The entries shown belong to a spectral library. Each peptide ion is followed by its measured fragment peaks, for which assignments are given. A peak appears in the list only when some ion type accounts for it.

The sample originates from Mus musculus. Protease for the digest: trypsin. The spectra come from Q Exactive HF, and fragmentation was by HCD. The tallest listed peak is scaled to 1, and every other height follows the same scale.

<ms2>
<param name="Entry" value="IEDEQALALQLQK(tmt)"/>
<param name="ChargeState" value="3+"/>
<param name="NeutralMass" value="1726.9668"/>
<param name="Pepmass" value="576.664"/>
<Mz>101.071 102.055 157.134 185.128 214.155 215.139 225.123 230.170 240.098 242.150 243.134 245.077 256.165 258.108 313.187 358.161 373.135 376.275 444.172 486.323 487.308 504.334 615.262 617.418 686.299 728.450 745.477 858.560</Mz>
<i>0.271 0.068 0.220 0.233 0.072 0.159 0.067 0.455 0.092 0.187 0.127 0.206 0.113 0.088 0.125 0.122 0.213 0.961 0.172 0.094 0.362 1.000 0.073 0.741 0.218 0.256 0.202 0.068</i>
<assignment>"imm(Q)" "imm(E)" "int AL-CO" "int AL" "int LQ-CO" "a2" "b2-H2O" "cleaved tag" "int EQ-H2O" "int LQ" "b2" "int ED" "int ALA" "int EQ" "int QAL" "b3" "int DEQ" "y1" "int DEQA" "y2-H2O" "y2-NH3" "y2" "b5" "y3" "b6" "y4-NH3" "y4" "y5"</assignment>
</ms2>
Certainty: very high

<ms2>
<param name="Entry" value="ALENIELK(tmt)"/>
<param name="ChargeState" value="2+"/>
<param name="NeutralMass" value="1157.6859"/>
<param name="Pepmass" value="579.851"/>
<Mz>102.055 157.134 185.128 200.139 215.139 216.098 226.082 228.134 230.170 243.134 244.093 314.171 339.166 357.177 376.276 428.214 489.360 600.392 618.402 731.487 845.529</Mz>
<i>0.127 0.762 0.471 0.186 0.074 0.057 0.227 0.086 0.767 0.121 0.247 0.083 0.050 0.140 1.000 0.065 0.779 0.201 0.924 0.203 0.116</i>
<assignment>"imm(E)" "a2" "b2" "int NI-CO" "int LE-CO" "int EN-CO" "int EN-H2O" "int NI" "cleaved tag" "int LE" "int EN" "b3" "int LEN-H2O" "int LEN" "y1" "b4" "y2" "y3-H2O" "y3" "y4" "y5"</assignment>
</ms2>
Certainty: very high

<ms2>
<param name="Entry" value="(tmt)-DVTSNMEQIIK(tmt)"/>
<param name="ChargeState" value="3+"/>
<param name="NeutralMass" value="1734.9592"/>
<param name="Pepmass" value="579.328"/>
<Mz>101.071 102.055 104.053 230.170 345.197 376.276 444.265 489.360 545.313 602.444 614.334 632.345 713.476 718.393 728.378 730.503 746.388 877.428 1006.471</Mz>
<i>0.110 0.134 0.281 0.646 0.208 1.000 0.199 0.890 0.199 0.239 0.138 0.224 0.072 0.130 0.105 0.084 0.666 0.138 0.128</i>
<assignment>"imm(Q)" "imm(E)" "imm(M)" "cleaved tag" "b1" "y1" "b2" "y2" "b3" "y3" "b4-H2O" "b4" "y4-NH3" "a5" "b5-H2O" "y4" "b5" "b6" "b7"</assignment>
</ms2>
Certainty: very high

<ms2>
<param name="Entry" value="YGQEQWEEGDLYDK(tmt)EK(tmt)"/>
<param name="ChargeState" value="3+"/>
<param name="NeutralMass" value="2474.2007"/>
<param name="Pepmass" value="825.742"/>
<Mz>101.071 102.055 136.076 159.092 186.087 221.092 230.170 240.098 258.108 315.130 349.151 376.276 431.792 505.318 570.836 627.379 713.403 777.925 842.446 862.577 935.485 977.603</Mz>
<i>0.544 0.165 0.902 0.754 0.253 0.153 1.000 0.213 0.242 0.146 0.248 0.773 0.571 0.629 0.116 0.400 0.402 0.232 0.255 0.123 0.204 0.115</i>
<assignment>"imm(Q)" "imm(E)" "imm(Y)" "imm(W)" "int GQ" "b2" "cleaved tag" "int QE-H2O" "int QE" "int GQE" "b3" "y1" "y3^2" "y2" "y5^2" "y6^2" "y8^2" "y9^2" "y10^2" "y3" "y11^2" "y4"</assignment>
</ms2>
Certainty: very high

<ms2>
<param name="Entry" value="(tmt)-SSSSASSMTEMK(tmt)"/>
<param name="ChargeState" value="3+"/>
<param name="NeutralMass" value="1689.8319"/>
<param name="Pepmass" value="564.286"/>
<Mz>102.055 104.053 203.103 230.170 231.097 317.202 376.276 404.234 473.256 491.267 507.316 550.304 560.288 578.298 618.348 621.340 631.323 636.359 649.335 708.373 718.357 736.368 737.406 795.405 805.389 823.399</Mz>
<i>0.080 0.471 0.139 0.640 0.108 0.091 1.000 0.109 0.089 0.203 0.991 0.135 0.330 0.660 0.158 0.201 0.101 0.446 0.514 0.113 0.371 0.476 0.388 0.167 0.536 0.523</i>
<assignment>"imm(E)" "imm(M)" "int TE-CO" "cleaved tag" "int TE" "b1" "y1" "b2" "b3-H2O" "b3" "y2" "a4" "b4-H2O" "b4" "y3-H2O" "a5" "b5-H2O" "y3" "b5" "a6" "b6-H2O" "b6" "y4" "a7" "b7-H2O" "b7"</assignment>
</ms2>
Certainty: very high